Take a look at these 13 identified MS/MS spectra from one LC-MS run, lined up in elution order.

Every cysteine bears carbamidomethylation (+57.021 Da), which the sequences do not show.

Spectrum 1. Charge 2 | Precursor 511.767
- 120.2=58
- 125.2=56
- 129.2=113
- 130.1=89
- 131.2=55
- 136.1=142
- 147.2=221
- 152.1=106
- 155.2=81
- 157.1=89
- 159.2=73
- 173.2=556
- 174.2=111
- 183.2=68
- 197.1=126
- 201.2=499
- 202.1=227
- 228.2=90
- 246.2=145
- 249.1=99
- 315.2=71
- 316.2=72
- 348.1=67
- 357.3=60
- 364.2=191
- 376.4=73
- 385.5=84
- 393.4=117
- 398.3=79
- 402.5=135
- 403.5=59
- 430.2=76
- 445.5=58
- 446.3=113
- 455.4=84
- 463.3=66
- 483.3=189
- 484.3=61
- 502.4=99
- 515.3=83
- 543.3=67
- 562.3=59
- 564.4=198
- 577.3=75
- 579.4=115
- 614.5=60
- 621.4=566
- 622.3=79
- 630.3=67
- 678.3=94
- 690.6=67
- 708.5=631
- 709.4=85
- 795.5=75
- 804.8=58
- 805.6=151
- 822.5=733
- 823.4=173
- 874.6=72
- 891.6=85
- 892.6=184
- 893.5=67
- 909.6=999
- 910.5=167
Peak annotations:
120.2,immonium F
129.2,y1-H2O
147.2,y1
173.2,a2
183.2,b2-H2O
201.2,b2
246.2,y2
315.2,b3
393.4,y3
455.4,y9^2+
564.4,y5
621.4,y6
622.3,y6 isotope
630.3,b7
690.6,y7-H2O
708.5,y7
709.4,y7 isotope
822.5,y8
823.4,y8 isotope
909.6,y9
910.5,y9 isotope
Interpretation: LSNSGGNFVK (confidence 0.99)
Theoretical neutral mass: 1021.5193 Da
From protein: S-layer-like array-related protein (DR_1185, Q9RV45)
Residues whose order the peaks leave open: G6-N7

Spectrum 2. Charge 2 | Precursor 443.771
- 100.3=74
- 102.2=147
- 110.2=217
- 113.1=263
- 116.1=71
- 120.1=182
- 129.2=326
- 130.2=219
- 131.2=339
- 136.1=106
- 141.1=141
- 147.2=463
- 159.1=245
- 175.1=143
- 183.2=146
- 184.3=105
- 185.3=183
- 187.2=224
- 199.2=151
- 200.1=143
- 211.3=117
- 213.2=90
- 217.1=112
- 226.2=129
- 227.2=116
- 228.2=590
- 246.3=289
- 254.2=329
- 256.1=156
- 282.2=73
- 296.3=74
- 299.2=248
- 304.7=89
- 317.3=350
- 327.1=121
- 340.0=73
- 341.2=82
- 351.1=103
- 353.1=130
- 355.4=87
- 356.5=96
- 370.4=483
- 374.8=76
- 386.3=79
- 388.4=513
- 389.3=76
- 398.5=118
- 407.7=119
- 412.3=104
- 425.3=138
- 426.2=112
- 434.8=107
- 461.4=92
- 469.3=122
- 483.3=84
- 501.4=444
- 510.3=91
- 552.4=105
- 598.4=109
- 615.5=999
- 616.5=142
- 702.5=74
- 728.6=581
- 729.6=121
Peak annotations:
129.2,y1-H2O
131.2,a2
141.1,b2-H2O
147.2,y1
159.1,b2
228.2,y2-H2O
246.3,y2
254.2,b3-H2O
317.3,y3
386.3,b4
388.4,y4
389.3,y4 isotope
434.8,precursor-H2O^2+
501.4,y5
552.4,b6-H2O
598.4,y6-NH3
615.5,y6
616.5,y6 isotope
728.6,y7
729.6,y7 isotope
Interpretation: GTLNIAAVK (confidence 0.99)
Theoretical neutral mass: 885.5284 Da
From protein: Chaperonin GroEL (groEL, Q9RWQ9)
Residues whose order the peaks leave open: G1-T2

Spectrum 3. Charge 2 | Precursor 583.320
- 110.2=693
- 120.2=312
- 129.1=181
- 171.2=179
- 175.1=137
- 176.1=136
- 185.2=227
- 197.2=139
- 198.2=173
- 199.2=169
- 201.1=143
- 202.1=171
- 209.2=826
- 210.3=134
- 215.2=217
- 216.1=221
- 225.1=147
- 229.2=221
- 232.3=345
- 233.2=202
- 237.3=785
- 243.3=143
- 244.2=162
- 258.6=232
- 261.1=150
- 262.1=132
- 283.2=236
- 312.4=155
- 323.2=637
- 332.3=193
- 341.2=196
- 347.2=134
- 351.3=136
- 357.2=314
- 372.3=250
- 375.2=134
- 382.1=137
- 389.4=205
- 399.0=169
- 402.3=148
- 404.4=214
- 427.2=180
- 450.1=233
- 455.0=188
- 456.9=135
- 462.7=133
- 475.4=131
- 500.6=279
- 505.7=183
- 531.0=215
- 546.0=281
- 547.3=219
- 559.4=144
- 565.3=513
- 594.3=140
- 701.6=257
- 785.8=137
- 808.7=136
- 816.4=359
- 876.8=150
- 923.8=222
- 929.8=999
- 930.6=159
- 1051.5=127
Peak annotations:
175.1,y1
209.2,a2
215.2,y2-NH3
232.3,y2
237.3,b2
332.3,b3-H2O
347.2,y3
351.3,y7^2+
701.6,y7
816.4,y8
929.8,y9
930.6,y9 isotope
Interpretation: HVLDALVADGR (confidence 0.99)
Theoretical neutral mass: 1164.6251 Da
From protein: Ribonuclease Y (rny, Q9RRM6)
Residues whose order the peaks leave open: H1-V2, A5-A8

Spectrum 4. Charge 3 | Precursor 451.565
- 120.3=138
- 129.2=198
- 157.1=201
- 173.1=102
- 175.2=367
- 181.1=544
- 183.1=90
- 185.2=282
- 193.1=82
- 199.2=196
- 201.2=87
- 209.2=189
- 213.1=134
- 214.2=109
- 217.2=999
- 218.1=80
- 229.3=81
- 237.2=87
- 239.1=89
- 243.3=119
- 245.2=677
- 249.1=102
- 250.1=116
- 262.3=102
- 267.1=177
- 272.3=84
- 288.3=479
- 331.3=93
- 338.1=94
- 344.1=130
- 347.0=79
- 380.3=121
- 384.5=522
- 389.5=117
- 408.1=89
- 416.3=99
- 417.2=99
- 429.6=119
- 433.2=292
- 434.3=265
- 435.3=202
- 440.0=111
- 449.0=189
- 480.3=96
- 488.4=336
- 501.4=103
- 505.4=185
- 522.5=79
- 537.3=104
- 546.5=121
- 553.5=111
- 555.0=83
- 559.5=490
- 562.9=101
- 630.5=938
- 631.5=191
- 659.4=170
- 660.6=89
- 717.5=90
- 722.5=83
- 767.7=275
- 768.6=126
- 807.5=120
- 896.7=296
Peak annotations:
175.2,y1
217.2,a2
245.2,b2
288.3,y2
384.5,y7^2+
449.0,y8^2+
488.4,y4
505.4,y9^2+
555.0,y10^2+
559.5,y5
630.5,y6
631.5,y6 isotope
Interpretation: DEVLEHAAAEIR (confidence 0.99)
Theoretical neutral mass: 1351.6732 Da
From protein: RNA helicase (DR_0335, Q9RXH8)
Residues whose order the peaks leave open: D1-E2, A9-E10

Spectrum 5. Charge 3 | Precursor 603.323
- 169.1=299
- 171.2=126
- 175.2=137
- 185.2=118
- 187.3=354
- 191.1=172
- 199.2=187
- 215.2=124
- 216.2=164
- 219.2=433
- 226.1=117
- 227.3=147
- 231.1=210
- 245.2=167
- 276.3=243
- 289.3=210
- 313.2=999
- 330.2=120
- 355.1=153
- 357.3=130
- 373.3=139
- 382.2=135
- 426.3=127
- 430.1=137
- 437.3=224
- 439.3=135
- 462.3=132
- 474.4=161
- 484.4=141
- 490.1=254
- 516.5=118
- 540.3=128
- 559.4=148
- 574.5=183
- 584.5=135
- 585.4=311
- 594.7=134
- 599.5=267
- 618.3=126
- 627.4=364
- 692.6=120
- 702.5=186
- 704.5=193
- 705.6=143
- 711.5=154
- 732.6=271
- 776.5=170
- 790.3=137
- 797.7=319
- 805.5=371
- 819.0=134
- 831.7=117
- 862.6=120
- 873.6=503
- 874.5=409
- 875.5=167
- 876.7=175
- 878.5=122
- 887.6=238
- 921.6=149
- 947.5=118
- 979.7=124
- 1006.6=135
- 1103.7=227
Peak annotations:
187.3,a2
215.2,b2
289.3,y3
574.5,y6 or b12^2+
599.5,y13^2+
732.6,y8
797.7,y17^2+
805.5,b8
831.7,y9 or b18^2+
Interpretation: VDPGIEHGTAVASTIAAAK (confidence 0.90)
Theoretical neutral mass: 1806.9476 Da
From protein: Probable subtilase-type serine protease DR_A0283 (DR_A0283, Q9RYM8)
Residues whose order the peaks leave open: V1-D2, P3-E6, H7-G8, T9-V11, A12-A16, A17-K19

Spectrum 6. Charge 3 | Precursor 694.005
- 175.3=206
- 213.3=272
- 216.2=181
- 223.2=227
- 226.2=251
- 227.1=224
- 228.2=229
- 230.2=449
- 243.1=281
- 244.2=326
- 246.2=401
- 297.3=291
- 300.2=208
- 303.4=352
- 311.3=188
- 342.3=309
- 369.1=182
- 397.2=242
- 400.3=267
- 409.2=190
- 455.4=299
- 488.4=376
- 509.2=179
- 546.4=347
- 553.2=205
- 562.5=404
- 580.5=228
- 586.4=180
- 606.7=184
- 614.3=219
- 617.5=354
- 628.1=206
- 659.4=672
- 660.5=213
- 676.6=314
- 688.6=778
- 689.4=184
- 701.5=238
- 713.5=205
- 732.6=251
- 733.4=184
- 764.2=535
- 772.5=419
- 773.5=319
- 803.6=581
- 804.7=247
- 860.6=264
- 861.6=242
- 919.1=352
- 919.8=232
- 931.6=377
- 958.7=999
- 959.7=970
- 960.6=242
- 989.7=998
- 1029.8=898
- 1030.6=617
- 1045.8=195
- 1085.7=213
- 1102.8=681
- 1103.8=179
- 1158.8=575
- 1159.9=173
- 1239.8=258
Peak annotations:
175.3,y1
216.2,a2
226.2,b2-H2O
228.2,y2-H2O
244.2,b2
246.2,y2
488.4,y4
546.4,b9^2+
617.5,y5
713.5,y12^2+
732.6,y6 or b12^2+
764.2,y13^2+
860.6,y7
919.1,y15^2+
989.7,y8
1085.7,y9-NH3
1102.8,y9
1103.8,y9 isotope
1239.8,y10
Interpretation: QDFYTSVHIEKDEIEAR (confidence 0.99)
Theoretical neutral mass: 2078.9909 Da
From protein: DNA-directed RNA polymerase subunit beta (rpoB, Q9RVV9)
Residues whose order the peaks leave open: Q1-D2, F3-Y4, S6-V7, K11-D12, I14-E15

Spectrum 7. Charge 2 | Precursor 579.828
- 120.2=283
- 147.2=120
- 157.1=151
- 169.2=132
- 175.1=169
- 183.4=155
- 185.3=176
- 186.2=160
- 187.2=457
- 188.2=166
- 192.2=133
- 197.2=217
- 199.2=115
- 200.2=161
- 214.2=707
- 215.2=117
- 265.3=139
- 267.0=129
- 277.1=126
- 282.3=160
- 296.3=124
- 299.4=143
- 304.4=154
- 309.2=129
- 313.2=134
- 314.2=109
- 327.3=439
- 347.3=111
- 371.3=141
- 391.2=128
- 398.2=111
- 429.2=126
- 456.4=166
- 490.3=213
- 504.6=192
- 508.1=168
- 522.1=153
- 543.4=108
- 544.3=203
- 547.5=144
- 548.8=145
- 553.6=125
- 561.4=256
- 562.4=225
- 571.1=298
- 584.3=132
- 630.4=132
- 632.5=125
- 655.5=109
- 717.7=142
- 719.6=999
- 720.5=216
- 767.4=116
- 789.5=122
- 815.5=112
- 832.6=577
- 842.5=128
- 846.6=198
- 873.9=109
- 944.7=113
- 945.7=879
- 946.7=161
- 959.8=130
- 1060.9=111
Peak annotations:
175.1,y1
197.2,b2-NH3
214.2,b2
299.4,a3
304.4,y2
309.2,b3-H2O
327.3,b3
391.2,y3
571.1,precursor-H2O^2+
632.5,y5
655.5,b6
719.6,y6
720.5,y6 isotope
832.6,y7
945.7,y8
946.7,y8 isotope
Interpretation: VNLLSQLSER (confidence 0.99)
Theoretical neutral mass: 1157.6404 Da
From protein: ExoP-related protein (DR_A0033, Q9RZC1)
Residues whose order the peaks leave open: V1-N2

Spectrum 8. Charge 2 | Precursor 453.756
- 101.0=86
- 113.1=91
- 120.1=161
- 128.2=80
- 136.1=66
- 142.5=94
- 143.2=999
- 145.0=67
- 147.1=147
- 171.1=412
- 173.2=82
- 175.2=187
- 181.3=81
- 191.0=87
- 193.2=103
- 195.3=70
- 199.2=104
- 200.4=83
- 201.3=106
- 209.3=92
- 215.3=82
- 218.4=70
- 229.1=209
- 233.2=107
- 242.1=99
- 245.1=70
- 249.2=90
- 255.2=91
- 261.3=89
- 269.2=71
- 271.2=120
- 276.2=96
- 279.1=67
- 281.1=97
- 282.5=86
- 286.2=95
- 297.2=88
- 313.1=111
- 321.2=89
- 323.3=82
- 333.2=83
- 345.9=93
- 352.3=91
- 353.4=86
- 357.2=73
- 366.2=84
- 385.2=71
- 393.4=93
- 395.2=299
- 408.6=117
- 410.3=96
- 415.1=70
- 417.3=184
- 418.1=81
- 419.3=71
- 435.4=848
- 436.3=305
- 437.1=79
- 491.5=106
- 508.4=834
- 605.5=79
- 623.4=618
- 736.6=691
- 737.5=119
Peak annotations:
136.1,immonium Y
143.2,a2
171.1,b2
175.2,y1
321.2,y2-NH3
395.2,y3
508.4,y4
605.5,y5-H2O
623.4,y5
736.6,y6
737.5,y6 isotope
Interpretation: GLLDLGYR (confidence 0.99)
Theoretical neutral mass: 905.4971 Da
From protein: Nitrogen regulator, putative (DR_1646, Q9RTV7)
Residues whose order the peaks leave open: G1-L2, G6-Y7

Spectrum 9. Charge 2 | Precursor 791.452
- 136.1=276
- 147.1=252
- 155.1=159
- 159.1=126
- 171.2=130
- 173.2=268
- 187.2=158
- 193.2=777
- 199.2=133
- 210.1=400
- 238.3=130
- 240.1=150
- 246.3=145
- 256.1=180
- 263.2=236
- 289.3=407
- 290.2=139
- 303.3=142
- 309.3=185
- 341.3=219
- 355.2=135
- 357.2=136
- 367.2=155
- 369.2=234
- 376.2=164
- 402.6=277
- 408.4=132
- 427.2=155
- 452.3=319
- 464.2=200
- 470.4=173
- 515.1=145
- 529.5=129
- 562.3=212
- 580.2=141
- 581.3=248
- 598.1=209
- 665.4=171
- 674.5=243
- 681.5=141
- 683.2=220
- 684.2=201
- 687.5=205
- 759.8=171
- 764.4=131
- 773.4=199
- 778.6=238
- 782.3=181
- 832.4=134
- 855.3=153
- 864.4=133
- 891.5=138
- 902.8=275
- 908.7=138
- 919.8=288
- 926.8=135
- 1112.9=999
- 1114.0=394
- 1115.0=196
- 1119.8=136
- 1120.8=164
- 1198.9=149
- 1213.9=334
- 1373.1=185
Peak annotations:
171.2,a2
199.2,b2
238.3,b3-H2O
256.1,b3
303.3,y2
341.3,a4
369.2,b4
470.4,b5
902.8,y8
1112.9,y10
1114.0,y10 isotope
1213.9,y11
Interpretation: TPGLTPLILSTGQQR (confidence 0.90)
Theoretical neutral mass: 1580.8886 Da
From protein: UDP-N-acetylglucosamine 2-epimerase (non-hydrolyzing) (DR_1561, Q9RU34)
Residues whose order the peaks leave open: T1-P2, P6-L7, I8-Q13, Q14-R15

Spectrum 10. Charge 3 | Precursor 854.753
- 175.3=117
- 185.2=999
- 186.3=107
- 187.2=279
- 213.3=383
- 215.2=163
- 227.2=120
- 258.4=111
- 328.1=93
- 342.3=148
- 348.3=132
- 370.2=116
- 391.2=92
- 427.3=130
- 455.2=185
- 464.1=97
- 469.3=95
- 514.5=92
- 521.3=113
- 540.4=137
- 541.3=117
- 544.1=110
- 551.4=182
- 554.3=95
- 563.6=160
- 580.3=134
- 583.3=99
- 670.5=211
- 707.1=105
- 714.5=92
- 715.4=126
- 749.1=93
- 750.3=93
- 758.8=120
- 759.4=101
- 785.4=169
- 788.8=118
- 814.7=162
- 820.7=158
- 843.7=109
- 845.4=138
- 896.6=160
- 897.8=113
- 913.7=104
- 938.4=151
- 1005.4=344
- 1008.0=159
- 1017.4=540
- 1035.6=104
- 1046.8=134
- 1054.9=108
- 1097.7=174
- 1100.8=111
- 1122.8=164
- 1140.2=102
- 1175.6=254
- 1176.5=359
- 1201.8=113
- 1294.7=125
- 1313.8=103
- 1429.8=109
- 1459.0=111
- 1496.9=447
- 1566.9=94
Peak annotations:
185.2,a2
213.3,b2
551.4,y4
670.5,y17^3+
714.5,y5
785.4,y6
896.6,y7-NH3
913.7,y7
1005.4,y17^2+
1054.9,y18^2+
1097.7,y9
1140.2,y20^2+
1175.6,y21^2+
1313.8,y11
Interpretation: VLAGNVVDTQHDTDALQAYFQEK (confidence 0.99)
Theoretical neutral mass: 2561.2398 Da
From protein: Ribonucleoside-diphosphate reductase (DR_B0108, Q9RZL7)
Residues whose order the peaks leave open: V1-L2, G4-N5, V7-D12, T13-D14, A15-L16, F20-K23

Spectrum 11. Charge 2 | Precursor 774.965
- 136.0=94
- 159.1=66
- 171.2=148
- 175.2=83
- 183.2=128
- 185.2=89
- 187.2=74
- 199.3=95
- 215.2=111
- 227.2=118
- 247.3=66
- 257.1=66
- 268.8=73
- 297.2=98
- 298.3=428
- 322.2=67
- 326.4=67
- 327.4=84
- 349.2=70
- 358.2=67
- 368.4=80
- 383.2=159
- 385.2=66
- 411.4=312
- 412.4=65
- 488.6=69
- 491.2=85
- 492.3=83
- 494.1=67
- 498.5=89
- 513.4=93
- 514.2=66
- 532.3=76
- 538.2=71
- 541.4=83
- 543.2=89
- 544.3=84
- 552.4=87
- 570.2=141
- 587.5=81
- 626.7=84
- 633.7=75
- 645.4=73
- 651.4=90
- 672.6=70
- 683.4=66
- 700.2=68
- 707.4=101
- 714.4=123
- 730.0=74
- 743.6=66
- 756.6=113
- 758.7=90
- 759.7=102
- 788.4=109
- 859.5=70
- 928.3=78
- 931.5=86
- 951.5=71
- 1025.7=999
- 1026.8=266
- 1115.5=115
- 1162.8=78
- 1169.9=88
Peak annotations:
175.2,y1
185.2,b2
298.3,b3
411.4,b4
412.4,b4 isotope
513.4,y11^2+
570.2,y12^2+
626.7,y13^2+
683.4,y7-H2O
1025.7,y11
1026.8,y11 isotope
Interpretation: ALLLLPGLGAQGAQAR (confidence 0.90)
Theoretical neutral mass: 1547.9148 Da
From protein: Orotidine 5'-phosphate decarboxylase (pyrF, Q9RSC5)
Residues whose order the peaks leave open: A1-L2, P6-A15

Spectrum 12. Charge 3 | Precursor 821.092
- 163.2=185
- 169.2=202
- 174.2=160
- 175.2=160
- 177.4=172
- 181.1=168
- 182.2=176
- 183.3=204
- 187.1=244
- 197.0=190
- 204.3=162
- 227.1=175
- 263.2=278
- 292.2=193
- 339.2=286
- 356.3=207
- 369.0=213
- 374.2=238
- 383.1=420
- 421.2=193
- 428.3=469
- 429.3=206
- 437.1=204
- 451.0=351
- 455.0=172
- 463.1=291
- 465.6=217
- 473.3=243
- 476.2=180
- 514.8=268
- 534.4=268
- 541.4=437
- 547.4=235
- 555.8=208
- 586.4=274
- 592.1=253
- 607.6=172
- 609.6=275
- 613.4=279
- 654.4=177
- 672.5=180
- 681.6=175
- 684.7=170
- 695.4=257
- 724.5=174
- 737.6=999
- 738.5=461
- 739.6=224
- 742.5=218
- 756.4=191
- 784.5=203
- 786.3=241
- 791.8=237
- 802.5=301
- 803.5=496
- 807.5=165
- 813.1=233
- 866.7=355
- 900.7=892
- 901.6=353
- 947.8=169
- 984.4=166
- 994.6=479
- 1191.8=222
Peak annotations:
177.4,a2
451.0,y8^2+
613.4,b6
803.5,y7
900.7,y8
901.6,y8 isotope
1191.8,y11
Interpretation: FGLPVVSLIDTQGAYPGLEAEER (confidence 0.90)
Theoretical neutral mass: 2460.2537 Da
From protein: Acetyl-coenzyme A carboxylase carboxyl transferase subunit alpha (accA, Q9RV16)
Residues whose order the peaks leave open: F1-V6, S7-Q12, G13-Y15, G17-R23

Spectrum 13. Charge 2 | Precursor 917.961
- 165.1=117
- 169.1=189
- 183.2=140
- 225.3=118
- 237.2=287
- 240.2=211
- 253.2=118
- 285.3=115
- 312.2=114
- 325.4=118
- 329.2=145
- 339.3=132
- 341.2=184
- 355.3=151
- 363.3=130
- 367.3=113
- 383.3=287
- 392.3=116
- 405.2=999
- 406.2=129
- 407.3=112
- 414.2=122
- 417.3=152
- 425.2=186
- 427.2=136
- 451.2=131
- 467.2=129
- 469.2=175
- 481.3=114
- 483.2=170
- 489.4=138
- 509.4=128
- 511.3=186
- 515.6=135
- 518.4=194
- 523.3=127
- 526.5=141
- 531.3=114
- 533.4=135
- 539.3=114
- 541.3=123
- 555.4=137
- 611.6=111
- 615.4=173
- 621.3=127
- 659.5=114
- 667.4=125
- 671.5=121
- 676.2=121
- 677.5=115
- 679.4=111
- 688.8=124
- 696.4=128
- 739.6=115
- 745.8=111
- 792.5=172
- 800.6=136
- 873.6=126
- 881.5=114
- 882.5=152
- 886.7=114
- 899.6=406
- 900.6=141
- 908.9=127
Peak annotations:
237.2,y2
405.2,y4
406.2,y4 isotope
518.4,y5
659.5,b6-H2O
677.5,b6
792.5,b7
Interpretation: AFEDTLDLIGIEIPAAM[Oxidation] (confidence 0.90)
Theoretical neutral mass: 1833.9070 Da
From protein: Arginine--tRNA ligase (argS, Q9RRC4)
Residues whose order the peaks leave open: A1-L6, L8-E12, P14-A15, A16-M17

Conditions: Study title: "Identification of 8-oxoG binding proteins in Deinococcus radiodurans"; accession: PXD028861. The specimen is from Deinococcus radiodurans R1 = ATCC 13939 = DSM 20539. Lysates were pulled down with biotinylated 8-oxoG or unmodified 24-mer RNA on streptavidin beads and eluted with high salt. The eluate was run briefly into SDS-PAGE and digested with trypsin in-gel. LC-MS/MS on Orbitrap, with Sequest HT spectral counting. Experimental condition: strain: R1 (ATCC 13939); material: whole-cell lysate; genotype: wild type; treatment: 8-oxoG-modified RNA bait; medium: TGY; time: harvested at OD600 0.8; extract: RNA affinity pull-down eluate. Protease used: trypsin. Fragmentation mode: HCD. Expect fragment mass errors of up to 0.5 m/z.